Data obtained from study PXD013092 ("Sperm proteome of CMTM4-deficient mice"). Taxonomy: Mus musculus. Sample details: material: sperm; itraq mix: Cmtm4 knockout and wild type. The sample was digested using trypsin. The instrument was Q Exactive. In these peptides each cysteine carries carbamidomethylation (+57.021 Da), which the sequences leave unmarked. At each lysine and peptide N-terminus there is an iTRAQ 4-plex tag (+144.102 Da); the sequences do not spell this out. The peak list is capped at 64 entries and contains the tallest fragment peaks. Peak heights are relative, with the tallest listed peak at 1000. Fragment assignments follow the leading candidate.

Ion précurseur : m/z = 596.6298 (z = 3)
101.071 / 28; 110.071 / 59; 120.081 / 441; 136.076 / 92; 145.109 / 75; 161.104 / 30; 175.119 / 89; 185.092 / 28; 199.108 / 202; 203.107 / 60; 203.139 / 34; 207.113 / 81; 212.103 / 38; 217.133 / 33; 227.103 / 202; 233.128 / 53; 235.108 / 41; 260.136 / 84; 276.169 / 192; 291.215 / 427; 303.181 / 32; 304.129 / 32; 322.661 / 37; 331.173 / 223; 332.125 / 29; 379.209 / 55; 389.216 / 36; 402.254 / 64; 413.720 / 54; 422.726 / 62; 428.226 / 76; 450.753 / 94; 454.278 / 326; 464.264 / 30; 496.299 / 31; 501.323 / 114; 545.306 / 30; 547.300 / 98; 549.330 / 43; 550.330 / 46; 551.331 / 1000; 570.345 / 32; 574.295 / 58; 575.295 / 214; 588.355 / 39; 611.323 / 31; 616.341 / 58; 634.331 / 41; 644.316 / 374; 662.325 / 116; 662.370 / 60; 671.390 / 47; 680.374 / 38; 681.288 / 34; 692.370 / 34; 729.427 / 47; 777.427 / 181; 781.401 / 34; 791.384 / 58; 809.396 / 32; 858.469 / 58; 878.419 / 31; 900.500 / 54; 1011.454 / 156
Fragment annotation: 120.081 = imm F, 136.076 = imm Y, 145.109 = cleaved tag, 199.108 = int. PE-CO, 207.113 = int. FS-CO, 227.103 = int. PE, 235.108 = int. FS, 260.136 = b1+, 276.169 = y3++, 291.215 = y1+, 303.181 = a2+, 331.173 = b2+, 389.216 = y5++, 428.226 = b3+, 454.278 = y2+, 547.300 = a4+, 551.331 = y3+, 575.295 = b4+, 634.331 = a5+, 644.316 = b5-H2O+, 662.325 = b5+, 680.374 = y4+, 681.288 = int. PFSFSD, 777.427 = y5+, 781.401 = a6+, 791.384 = b6-H2O+, 809.396 = b6+, 878.419 = b7-H2O+, 1011.454 = b8+
Possible sequences:
* DAPFSFSDPEPYK - confident
Modifications: only the fixed ones
Molecular formula: C78[13C]6H118N16[15N]2O25
Intensity explained: 74%
Protein: Dynein axonemal heavy chain 17 (Dnah17, Q69Z23)
Species: Mus musculus
Stretches of unproven order: S7-D8